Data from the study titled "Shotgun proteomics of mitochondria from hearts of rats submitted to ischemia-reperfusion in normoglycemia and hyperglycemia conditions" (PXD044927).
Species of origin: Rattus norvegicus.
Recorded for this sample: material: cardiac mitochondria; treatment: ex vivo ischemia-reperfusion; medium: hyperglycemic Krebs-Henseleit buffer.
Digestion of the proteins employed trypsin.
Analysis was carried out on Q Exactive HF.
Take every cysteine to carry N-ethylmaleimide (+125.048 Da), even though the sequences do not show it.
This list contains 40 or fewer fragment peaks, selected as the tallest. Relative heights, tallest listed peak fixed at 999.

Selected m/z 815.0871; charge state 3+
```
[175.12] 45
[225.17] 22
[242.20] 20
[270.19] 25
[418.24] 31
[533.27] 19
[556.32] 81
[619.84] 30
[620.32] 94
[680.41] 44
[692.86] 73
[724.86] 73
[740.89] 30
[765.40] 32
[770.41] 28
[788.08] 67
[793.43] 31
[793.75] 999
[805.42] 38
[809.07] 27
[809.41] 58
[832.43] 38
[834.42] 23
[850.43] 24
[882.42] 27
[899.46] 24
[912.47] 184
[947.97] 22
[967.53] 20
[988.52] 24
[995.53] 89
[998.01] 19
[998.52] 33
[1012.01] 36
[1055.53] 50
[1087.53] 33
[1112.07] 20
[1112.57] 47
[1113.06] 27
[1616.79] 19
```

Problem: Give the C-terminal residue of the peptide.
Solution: That is arginine (R).

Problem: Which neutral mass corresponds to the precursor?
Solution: 2442.239 Da, from (m/z − 1.00728) × 3.

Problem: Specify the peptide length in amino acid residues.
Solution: 20 residues long.

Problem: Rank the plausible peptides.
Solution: RIPLAEWESRIEEVDAQM(ox)VR [99%]

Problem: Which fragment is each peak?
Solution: {"175.12": "y1", "242.20": "a2", "270.19": "b2", "533.27": "b9-NH3²⁺", "556.32": "y5-CH4SO", "619.84": "b10²⁺", "620.32": "y5", "680.41": "b6", "692.86": "y12-CH4SO²⁺", "724.86": "y12²⁺", "740.89": "b12²⁺", "770.41": "y7-CH4SO", "793.75": "precursor-CH4SO³⁺", "805.42": "b13²⁺", "809.07": "precursor-H2O³⁺", "809.41": "precursor-NH3³⁺", "834.42": "y7", "850.43": "y14-CH4SO²⁺", "882.42": "y14²⁺", "899.46": "y8-CH4SO", "912.47": "b15²⁺", "947.97": "b16²⁺", "967.53": "a8", "995.53": "b8", "1012.01": "b17²⁺", "1055.53": "y18-CH4SO²⁺", "1087.53": "y18²⁺"}

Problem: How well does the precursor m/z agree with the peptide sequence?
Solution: Calculation gives m/z 815.0848, hence an error of +2.8 ppm.